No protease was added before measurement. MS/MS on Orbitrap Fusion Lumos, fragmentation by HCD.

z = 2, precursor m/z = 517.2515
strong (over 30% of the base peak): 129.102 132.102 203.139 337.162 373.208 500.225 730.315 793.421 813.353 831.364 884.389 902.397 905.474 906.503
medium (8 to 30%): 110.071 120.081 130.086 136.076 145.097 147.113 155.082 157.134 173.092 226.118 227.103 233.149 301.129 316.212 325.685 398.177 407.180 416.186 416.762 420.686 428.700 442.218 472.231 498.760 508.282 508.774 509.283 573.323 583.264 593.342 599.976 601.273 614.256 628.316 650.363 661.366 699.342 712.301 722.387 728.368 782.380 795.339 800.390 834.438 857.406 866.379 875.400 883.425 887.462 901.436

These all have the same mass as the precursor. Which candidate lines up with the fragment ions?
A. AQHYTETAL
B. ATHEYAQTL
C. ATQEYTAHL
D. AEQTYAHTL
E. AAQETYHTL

Result: A, AQHYTETAL. Counting the matched b and y ions gives 9 for A, 4 for B, 3 for C, 3 for D and 3 for E.

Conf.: 99%
Ions assigned:
- 132.102: y1 +L
- 203.139: y2 +A
- 337.162: b3 +AQH
- 500.225: b4 +Y
- 601.273: b5 +T
- 730.315: b6 +E
- 831.364: b7 +T
- 416.186: b7 2+
- 902.397: b8 +A
- 583.264: b5-H2O
- 712.301: b6-H2O
- 813.353: b7-H2O
- 407.180: b7-H2O 2+
- 884.389: b8-H2O
- 472.231: a4
- 145.097: int TA-CO
- 155.082: int TA-H2O
- 173.092: int TA
- 301.129: int HY
- 110.071: H immonium
- 136.076: Y immonium
Probable second peptide in the scan: KANFSLPEK (2+, m/z 517.29): y1 147.113, y3 373.208, y5 573.323, b6 661.366, y7 834.438, b8 887.462, y8 905.474